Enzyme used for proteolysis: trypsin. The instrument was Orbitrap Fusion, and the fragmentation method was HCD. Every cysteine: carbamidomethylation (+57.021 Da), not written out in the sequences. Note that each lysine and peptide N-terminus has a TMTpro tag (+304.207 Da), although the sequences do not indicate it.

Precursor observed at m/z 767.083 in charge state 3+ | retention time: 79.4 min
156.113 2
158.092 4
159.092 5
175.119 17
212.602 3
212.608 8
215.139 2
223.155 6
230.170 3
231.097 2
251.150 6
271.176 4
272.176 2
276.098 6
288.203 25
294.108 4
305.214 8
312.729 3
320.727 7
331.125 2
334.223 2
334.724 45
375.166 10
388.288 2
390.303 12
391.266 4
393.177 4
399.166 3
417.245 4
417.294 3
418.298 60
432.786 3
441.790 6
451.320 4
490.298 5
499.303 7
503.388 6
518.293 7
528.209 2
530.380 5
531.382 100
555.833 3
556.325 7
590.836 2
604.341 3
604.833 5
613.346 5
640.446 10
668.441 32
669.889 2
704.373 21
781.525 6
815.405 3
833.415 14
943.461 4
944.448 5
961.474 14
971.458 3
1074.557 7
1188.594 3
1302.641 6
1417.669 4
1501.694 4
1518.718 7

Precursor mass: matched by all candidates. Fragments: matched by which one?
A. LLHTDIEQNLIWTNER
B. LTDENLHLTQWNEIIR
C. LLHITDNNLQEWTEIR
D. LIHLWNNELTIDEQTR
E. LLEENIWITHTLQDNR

C, peptide LLHITDNNLQEWTEIR.

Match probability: 99%
Matched peaks: {"y1": 175.119, "y2": 288.203, "y3": 417.245, "y4": 518.293, "y5": 704.373, "y6": 833.415, "y7": 961.474, "y8": 1074.557, "y9": 1188.594, "y10": 1302.641, "y11": 1417.669, "y12": 1518.718, "b1": 418.298, "b2": 531.382, "b3": 668.441, "b3++": 334.724, "b4": 781.525, "b4++": 391.266, "b5++": 441.790, "b6++": 499.303, "b7++": 556.325, "b8++": 613.346, "b9++": 669.889, "y1-NH3": 158.092, "y2-NH3": 271.176, "y6-H2O": 815.405, "y7-H2O": 943.461, "y7-NH3": 944.448, "y12-NH3": 1501.694, "b5-H2O++": 432.786, "b6-H2O++": 490.298, "b8-H2O++": 604.341, "b8-NH3++": 604.833, "a1": 390.303, "a2": 503.388, "a3": 640.446, "int. IT": 215.139, "int. LH-CO": 223.155, "int. TE": 231.097, "int. LH": 251.150, "int. TDN": 331.125, "Imm-W": 159.092, "intact tag": 305.214}